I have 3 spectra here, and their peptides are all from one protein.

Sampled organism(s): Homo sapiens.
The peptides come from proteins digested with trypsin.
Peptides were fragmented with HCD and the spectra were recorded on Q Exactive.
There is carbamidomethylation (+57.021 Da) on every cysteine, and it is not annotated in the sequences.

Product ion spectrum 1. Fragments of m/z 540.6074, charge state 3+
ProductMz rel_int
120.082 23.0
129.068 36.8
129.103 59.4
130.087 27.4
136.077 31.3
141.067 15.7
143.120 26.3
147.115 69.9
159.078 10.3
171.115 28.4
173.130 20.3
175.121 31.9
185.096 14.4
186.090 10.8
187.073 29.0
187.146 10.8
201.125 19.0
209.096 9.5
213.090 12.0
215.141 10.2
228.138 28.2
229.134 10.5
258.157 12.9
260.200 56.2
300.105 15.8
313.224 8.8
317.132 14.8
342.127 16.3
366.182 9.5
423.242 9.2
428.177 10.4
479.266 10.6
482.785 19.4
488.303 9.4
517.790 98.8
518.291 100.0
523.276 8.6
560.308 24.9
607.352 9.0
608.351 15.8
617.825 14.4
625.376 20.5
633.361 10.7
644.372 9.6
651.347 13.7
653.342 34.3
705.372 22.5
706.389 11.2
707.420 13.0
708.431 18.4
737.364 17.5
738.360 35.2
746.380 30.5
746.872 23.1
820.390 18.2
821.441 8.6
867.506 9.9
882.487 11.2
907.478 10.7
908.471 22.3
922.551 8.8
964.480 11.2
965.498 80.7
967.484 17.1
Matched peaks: 120.082 is Imm-F, 129.068 is b(2), 129.103 is y(1)-H2O, 130.087 is y(1)-NH3, 147.115 is y(1), 186.090 is b(3), 560.308 is y(9)^2, 617.825 is y(10)^2, 633.361 is y(5), 653.342 is y(11)^2, 737.364 is y(13)-H2O^2, 746.380 is y(13)^2
Best match: GAGEADCGLRPLFEK (prob. 99%)

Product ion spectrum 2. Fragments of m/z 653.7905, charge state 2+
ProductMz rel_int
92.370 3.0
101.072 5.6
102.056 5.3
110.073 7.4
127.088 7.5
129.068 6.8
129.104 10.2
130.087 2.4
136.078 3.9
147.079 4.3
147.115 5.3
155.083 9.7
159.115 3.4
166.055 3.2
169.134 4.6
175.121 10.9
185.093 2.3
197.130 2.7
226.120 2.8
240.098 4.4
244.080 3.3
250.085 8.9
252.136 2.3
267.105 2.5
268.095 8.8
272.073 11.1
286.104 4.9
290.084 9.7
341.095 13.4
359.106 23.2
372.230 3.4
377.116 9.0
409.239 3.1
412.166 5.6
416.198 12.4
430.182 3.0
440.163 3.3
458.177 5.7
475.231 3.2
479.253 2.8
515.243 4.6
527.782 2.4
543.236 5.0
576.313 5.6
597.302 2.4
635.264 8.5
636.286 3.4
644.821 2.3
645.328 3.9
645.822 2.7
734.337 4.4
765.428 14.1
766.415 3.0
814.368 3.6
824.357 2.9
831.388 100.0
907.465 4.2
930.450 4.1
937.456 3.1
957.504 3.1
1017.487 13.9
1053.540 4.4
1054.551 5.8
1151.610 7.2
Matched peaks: 101.072 is Imm-Q, 102.056 is a(1), 169.134 is int(VP-CO), 175.121 is y(1), 197.130 is int(VP), 272.073 is b(2)-H2O, 290.084 is b(2), 359.106 is b(3)-H2O, 377.116 is b(3), 416.198 is y(7)^2, 458.177 is b(4)-H2O, 475.231 is y(4), 635.264 is y(5), 734.337 is y(6), 814.368 is y(7)-NH3, 831.388 is y(7), 930.450 is y(8), 1017.487 is y(9)
Best match: ECSVPVCGQDR (prob. 99%)

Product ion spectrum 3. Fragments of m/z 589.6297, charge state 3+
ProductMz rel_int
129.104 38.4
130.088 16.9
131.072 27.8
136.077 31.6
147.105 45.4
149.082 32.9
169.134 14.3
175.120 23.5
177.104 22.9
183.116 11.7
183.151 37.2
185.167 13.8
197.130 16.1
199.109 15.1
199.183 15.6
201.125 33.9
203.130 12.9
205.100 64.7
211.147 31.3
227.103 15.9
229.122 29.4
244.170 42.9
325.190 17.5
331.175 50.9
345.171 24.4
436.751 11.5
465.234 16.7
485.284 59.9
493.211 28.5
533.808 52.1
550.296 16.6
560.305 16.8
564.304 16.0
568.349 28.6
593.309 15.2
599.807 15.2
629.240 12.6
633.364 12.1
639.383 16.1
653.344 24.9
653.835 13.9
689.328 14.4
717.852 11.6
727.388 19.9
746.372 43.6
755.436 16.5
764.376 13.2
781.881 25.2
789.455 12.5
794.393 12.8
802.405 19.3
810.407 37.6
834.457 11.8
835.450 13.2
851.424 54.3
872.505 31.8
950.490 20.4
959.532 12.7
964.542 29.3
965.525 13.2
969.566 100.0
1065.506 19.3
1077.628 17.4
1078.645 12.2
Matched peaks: 129.104 is y(1)-H2O, 130.088 is y(1)-NH3, 177.104 is a(2), 205.100 is b(2), 560.305 is y(9)^2, 633.364 is y(5), 653.344 is y(11)^2, 717.852 is y(12)^2, 746.372 is y(13)^2, 781.881 is y(14)^2, 789.455 is y(6), 810.407 is y(15)^2
Best match: FGAGEADCGLRPLFEK (prob. 99%)

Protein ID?
Prothrombin (F2, P00735, Bos taurus).

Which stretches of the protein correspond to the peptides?
ECSVPVCGQDR (181-191), FGAGEADCGLRPLFEK (332-347), GAGEADCGLRPLFEK (333-347).

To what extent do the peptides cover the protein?
Coverage 4% (27/625 residues).